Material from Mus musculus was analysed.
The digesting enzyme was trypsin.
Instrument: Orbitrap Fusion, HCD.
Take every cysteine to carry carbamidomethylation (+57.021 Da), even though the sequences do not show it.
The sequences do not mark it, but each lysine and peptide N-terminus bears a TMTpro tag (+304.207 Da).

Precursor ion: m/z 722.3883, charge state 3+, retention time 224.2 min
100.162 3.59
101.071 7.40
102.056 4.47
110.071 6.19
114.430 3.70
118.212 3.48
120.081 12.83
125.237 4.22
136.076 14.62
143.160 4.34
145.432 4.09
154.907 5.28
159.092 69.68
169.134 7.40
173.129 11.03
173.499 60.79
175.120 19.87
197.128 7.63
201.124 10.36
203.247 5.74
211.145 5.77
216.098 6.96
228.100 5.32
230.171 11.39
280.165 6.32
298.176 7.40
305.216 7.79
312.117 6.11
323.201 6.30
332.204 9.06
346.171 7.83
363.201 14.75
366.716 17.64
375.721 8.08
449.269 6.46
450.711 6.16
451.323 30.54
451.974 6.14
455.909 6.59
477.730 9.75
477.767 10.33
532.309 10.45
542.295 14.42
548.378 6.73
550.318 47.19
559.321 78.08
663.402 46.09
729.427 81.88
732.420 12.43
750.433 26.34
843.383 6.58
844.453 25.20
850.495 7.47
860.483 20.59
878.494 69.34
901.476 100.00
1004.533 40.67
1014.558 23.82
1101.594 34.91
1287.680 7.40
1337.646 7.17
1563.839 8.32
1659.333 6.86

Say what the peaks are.
101.071 (imm. Q), 159.092 (imm. W), 169.134 (int. PV-CO), 173.129 (int. LS-CO), 175.120 (y1), 197.128 (int. PV), 201.124 (int. LS), 211.145 (int. IP), 216.098 (int. SQ), 280.165 (y5++), 298.176 (int. PVT), 305.216 (tag ion), 346.171 (y3-NH3), 363.201 (y3), 449.269 (b2), 532.309 (b3-H2O), 542.295 (y5-NH3), 550.318 (b3), 559.321 (y5), 663.402 (b4), 729.427 (y7), 732.420 (b5-H2O), 750.433 (b5), 844.453 (y8), 850.495 (a6), 860.483 (b6-H2O), 878.494 (b6), 901.476 (y9), 1014.558 (y10), 1101.594 (y11), 1287.680 (y12)

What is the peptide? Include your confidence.
GSTLSQWSLGN(deam)GIPVTSR (prob. 0.99)

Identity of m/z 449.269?
The identity of the m/z 449.269 peak is b2: the first 2 residues (GS), charge 1+.

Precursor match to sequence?
Computed m/z 722.3889, giving -0.8 ppm error.